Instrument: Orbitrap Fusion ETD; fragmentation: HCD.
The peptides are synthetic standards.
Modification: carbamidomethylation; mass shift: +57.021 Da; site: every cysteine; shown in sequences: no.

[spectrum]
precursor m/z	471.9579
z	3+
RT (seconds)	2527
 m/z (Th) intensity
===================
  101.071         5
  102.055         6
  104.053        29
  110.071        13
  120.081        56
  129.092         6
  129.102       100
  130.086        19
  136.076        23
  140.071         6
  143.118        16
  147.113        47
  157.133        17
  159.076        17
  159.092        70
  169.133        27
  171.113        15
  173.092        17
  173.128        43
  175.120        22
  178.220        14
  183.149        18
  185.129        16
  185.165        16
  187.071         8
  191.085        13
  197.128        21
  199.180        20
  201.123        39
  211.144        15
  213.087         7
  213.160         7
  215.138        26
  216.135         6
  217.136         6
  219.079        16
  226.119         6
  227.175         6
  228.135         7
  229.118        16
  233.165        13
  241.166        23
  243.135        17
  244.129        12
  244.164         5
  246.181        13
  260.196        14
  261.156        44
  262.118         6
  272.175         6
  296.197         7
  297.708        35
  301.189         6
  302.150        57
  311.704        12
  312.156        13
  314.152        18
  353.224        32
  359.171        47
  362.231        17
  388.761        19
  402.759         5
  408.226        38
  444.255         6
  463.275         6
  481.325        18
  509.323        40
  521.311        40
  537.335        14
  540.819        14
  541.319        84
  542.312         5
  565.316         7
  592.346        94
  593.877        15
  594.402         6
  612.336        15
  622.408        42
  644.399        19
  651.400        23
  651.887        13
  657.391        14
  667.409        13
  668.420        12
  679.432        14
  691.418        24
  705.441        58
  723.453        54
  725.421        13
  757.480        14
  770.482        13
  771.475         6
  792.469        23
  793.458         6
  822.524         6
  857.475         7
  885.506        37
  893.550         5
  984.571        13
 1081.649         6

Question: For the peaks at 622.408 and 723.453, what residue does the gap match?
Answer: Between the peaks lies a gap of 101.045, matching threonine (T), for which the residue mass is 101.048.

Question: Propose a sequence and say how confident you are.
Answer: PVRGVLTVALFNK (confidence 99%)

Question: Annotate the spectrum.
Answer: 129.102 y1-H2O | 592.346 y5 | 705.441 b7-H2O | 120.081 immonium F | 723.453 b7 | 147.113 y1 | 261.156 y2 | 622.408 b6 | 509.323 b5 | 521.311 y4 | 408.226 y3 | 353.224 b3 | 169.133 a2 | 691.418 y6 | 792.469 y7 | 197.128 b2 | 130.086 y1-NH3 | 481.325 a5 | 362.231 b7++ | 244.129 y2-NH3 | 311.704 b6++ | 594.402 a6 | 822.524 b8 | 893.550 b9 | 402.759 b8-H2O++

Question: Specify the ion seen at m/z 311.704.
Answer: The peak at m/z 311.704 is the ion b6++, which here means the first 6 residues (PVRGVL), charge 2+.

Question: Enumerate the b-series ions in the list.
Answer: b2, b3, b5, b6, b7, b8 and b9.

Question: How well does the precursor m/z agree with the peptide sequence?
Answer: The calculated m/z is 471.9574, so the error is +1.1 ppm.